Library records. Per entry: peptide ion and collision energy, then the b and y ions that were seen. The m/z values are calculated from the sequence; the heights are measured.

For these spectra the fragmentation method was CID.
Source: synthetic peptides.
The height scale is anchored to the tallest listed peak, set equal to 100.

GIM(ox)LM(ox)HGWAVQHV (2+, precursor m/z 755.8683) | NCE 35
255.15 <10> = y2, 318.15 <4> = b3, 358.17 <1> = b6++, 370.20 <1> = y6++
383.20 <7> = y3, 431.23 <1> = b4, 467.24 <2> = y8++, 482.27 <8> = y4
515.24 <2> = b9++, 553.31 <11> = y5, 564.77 <3> = b10++, 578.27 <4> = b5
597.30 <5> = y10++, 628.80 <4> = b11++, 670.82 <14> = y11++, 697.33 <64> = b12++
715.33 <29> = b6, 727.36 <100> = y12++, 739.39 <36> = y6, 772.35 <3> = b7
796.41 <16> = y7, 933.47 <16> = y8, 958.43 <12> = b8, 1029.46 <10> = b9
1080.50 <5> = y9, 1128.53 <23> = b10, 1193.59 <9> = y10, 1256.59 <24> = b11
1340.62 <1> = y11

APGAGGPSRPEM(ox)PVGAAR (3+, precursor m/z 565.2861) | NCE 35
169.10 <2> = b2, 175.12 <1> = y1, 187.61 <1> = y4++, 226.12 <10> = b3
246.16 <1> = y2, 285.67 <1> = y6++, 297.16 <9> = b4, 317.19 <1> = y3
354.18 <4> = b5, 359.19 <1> = y7++, 374.21 <3> = y4, 376.20 <2> = b9++
411.20 <5> = b6, 423.71 <1> = y8++, 424.72 <1> = b10++, 472.24 <3> = y9++
473.28 <1> = y5, 489.24 <2> = b11++, 508.25 <1> = b7, 550.29 <2> = y10++
570.34 <3> = y6, 593.80 <2> = y11++, 595.28 <1> = b8, 611.29 <1> = b13++
642.33 <35> = y12++, 660.82 <2> = b14++, 670.84 <31> = y13++, 689.33 <1> = b15++
699.35 <100> = y14++, 717.37 <2> = y7, 724.85 <2> = b16++, 734.87 <19> = y15++
751.38 <2> = b9, 760.37 <1> = b17++, 763.38 <84> = y16++, 811.91 <3> = y17++
846.41 <1> = y8, 848.44 <1> = b10, 943.47 <1> = y9, 977.48 <1> = b11
1124.52 <1> = b12

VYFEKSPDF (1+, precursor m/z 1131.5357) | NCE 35
378.17 <1> = y3, 410.21 <6> = b3, 465.20 <2> = y4, 539.25 <22> = b4
593.29 <9> = y5, 667.34 <24> = b5, 722.34 <4> = y6, 754.38 <100> = b6
851.43 <4> = b7, 869.40 <6> = y7, 966.46 <19> = b8, 1032.47 <1> = y8

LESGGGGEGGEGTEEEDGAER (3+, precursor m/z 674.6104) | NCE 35
243.13 <14> = b2, 304.16 <25> = y2, 375.20 <7> = y3, 387.19 <7> = b4
432.22 <70> = y4, 444.21 <5> = b5, 518.21 <27> = y9++, 547.25 <93> = y5
558.25 <6> = b7, 611.25 <12> = y11++, 639.76 <52> = y12++, 668.27 <26> = y13++
687.29 <14> = b8, 744.32 <8> = b9, 761.30 <14> = y15++, 801.34 <10> = b10
805.33 <100> = y7, 890.35 <9> = y19++, 930.38 <16> = b11, 934.37 <66> = y8
987.40 <22> = b12, 1035.42 <12> = y9, 1088.45 <7> = b13, 1092.44 <15> = y10
1217.49 <12> = b14

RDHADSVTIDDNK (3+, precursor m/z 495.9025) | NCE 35
147.11 <1> = y1, 188.59 <1> = y3++, 205.10 <2> = b3++, 240.62 <4> = b4++
246.11 <1> = y4++, 261.16 <29> = y2, 272.14 <2> = b2, 298.13 <34> = b5++
302.65 <2> = y5++, 341.65 <22> = b6++, 353.17 <13> = y6++, 376.18 <12> = y3
391.18 <28> = b7++, 402.71 <4> = y7++, 409.19 <13> = b3, 441.71 <32> = b8++
446.22 <1> = y8++, 480.23 <9> = b4, 491.21 <10> = y4, 539.26 <1> = y10++
555.76 <11> = b10++, 595.26 <10> = b5, 604.29 <52> = y5, 607.79 <1> = y11++
613.28 <38> = b11++, 665.30 <4> = y12++, 670.30 <10> = b12++, 682.29 <12> = b6
705.34 <100> = y6, 781.36 <20> = b7, 804.41 <5> = y7, 882.41 <3> = b8
891.44 <9> = y8, 995.49 <1> = b9, 1006.47 <3> = y9, 1077.51 <1> = y10

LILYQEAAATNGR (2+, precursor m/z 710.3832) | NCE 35
227.18 <15> = b2, 232.14 <6> = y2, 295.16 <3> = y6++, 340.26 <21> = b3
346.18 <28> = y3, 395.20 <1> = y8++, 447.23 <89> = y4, 459.23 <4> = y9++
503.32 <14> = b4, 518.27 <100> = y5, 540.76 <9> = y10++, 589.31 <64> = y6
597.30 <45> = y11++, 631.38 <19> = b5, 653.84 <5> = y12++, 660.34 <56> = y7
760.42 <23> = b6, 789.38 <59> = y8, 831.46 <28> = b7, 902.50 <47> = b8
917.44 <53> = y9, 973.54 <49> = b9, 1074.58 <15> = b10, 1080.51 <52> = y10
1188.63 <5> = b11, 1193.59 <35> = y11, 1245.65 <3> = b12